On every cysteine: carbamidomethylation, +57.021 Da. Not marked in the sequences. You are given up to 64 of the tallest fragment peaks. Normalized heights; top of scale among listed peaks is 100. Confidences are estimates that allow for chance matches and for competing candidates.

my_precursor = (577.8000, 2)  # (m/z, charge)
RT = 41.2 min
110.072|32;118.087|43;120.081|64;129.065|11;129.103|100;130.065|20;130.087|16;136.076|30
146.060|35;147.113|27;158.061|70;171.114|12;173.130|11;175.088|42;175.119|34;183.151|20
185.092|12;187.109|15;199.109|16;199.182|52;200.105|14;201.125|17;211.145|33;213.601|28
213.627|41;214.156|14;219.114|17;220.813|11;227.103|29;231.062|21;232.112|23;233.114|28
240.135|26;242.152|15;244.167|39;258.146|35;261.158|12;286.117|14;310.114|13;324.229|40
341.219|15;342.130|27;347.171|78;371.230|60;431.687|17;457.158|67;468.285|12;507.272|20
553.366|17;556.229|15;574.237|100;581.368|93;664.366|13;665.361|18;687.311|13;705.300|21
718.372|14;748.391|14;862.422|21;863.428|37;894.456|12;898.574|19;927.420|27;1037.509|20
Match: KEPLLPEDDV
Match confidence: 0.99
Mods: none
Elemental formula: C51H83N11O19
Theoretical neutral mass: 1153.5867 Da
Error: -1.1 ppm
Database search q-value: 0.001
Ions assigned: 118.087 -> y1 | 233.114 -> y2 | 240.135 -> b2-18 | 258.146 -> b2 | 324.229 -> internal PLL | 342.130 -> internal PED | 457.158 -> internal PEDD | 468.285 -> b4 | 556.229 -> y5-18 | 574.237 -> y5 | 581.368 -> b5 | 1037.509 -> b9

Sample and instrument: Derived from Danio rerio. The sample: material: gastrointestinal tract. The protein sample was treated with trypsin for digestion. Instrument: Q Exactive HF, HCD.